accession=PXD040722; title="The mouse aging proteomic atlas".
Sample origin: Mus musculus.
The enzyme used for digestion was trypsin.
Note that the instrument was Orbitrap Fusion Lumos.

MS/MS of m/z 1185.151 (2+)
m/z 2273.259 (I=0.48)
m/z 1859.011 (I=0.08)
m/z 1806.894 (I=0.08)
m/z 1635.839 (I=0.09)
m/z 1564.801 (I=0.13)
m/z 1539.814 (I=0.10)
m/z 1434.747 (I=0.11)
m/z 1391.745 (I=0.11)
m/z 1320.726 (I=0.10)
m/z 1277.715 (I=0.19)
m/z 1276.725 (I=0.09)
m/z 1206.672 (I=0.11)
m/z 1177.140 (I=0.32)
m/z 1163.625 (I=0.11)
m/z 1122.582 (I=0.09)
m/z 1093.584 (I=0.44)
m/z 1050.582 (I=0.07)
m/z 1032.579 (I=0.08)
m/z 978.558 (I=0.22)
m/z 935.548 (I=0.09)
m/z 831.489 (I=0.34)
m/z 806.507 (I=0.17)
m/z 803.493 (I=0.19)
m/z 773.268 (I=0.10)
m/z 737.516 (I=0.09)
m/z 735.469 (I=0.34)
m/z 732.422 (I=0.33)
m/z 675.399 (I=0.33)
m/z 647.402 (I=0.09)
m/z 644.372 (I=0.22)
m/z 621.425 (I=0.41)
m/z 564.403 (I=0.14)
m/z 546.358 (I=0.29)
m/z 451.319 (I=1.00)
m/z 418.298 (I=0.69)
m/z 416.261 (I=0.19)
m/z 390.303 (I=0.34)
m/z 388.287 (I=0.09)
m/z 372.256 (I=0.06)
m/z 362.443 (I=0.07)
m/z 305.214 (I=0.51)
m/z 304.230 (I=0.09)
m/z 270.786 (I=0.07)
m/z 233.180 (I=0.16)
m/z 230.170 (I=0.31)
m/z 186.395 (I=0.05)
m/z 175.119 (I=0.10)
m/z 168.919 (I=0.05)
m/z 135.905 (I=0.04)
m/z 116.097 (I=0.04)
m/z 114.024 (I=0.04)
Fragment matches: y1 (451.319) | y2 (564.403) | y3 (621.425) | y4 (735.469) | y5 (806.507) | y6 (935.548) | y8 (1163.625) | y9 (1276.725) | y10 (1391.745) | b1 (418.298) | b2 (546.358) | b3 (675.399) | b4 (732.422) | b5 (831.489) | b6 (978.558) | b7 (1093.584) | b8 (1206.672) | b10 (1434.747) | a1 (390.303) | a3 (647.402) | a5 (803.493) | intact tag (305.214)
Sequences that fit:
1. [+304.2071]-IQEGVFDINNEANGIK[+304.2071] (prob. 99%)
PTMs: a TMTpro tag on the N-terminus and a TMTpro tag on K16
Elemental formula: C92[13C]14H171N23[15N]4O33
Calculated monoisotopic mass: 2368.2884 Da
Explained intensity: 64%
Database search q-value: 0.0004
Source protein: Ras-related protein Rab-2A (Rab2a, P53994)
Protein positions: 171-186
Measured neutral mass: 2368.287 Da
Stretches of unproven order: none